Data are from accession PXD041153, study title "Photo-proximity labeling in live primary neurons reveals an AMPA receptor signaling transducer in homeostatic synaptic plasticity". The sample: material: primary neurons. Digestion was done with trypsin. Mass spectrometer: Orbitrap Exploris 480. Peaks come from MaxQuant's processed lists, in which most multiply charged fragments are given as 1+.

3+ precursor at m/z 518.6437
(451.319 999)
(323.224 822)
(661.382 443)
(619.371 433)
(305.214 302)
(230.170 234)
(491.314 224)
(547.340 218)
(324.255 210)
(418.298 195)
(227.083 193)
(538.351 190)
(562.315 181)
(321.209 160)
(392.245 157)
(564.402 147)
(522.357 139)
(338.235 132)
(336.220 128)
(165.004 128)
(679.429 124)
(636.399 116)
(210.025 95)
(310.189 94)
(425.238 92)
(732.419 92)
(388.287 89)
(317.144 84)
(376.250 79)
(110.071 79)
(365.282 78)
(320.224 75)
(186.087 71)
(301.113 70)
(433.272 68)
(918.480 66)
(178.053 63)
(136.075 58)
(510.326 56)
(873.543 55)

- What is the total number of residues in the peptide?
  The peptide has 9 residues.

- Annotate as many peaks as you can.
  451.319: y(1) +K(tmtpro), 564.402: y(2) +L, 679.429: y(3) +D, 392.245: b(1) +(tmtpro)-S, 491.314: b(2) +V, 619.371: b(3) +Q, 301.113: GQD internal, 305.214: whole tag

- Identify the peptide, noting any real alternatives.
  * (tmtpro)-SVQAGQDLK(tmtpro) | high, 99%

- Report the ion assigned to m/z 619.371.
  m/z 619.371 corresponds to b(3), i.e. the first 3 residues (SVQ), charge 1+.

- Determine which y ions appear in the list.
  y1, y2 and y3.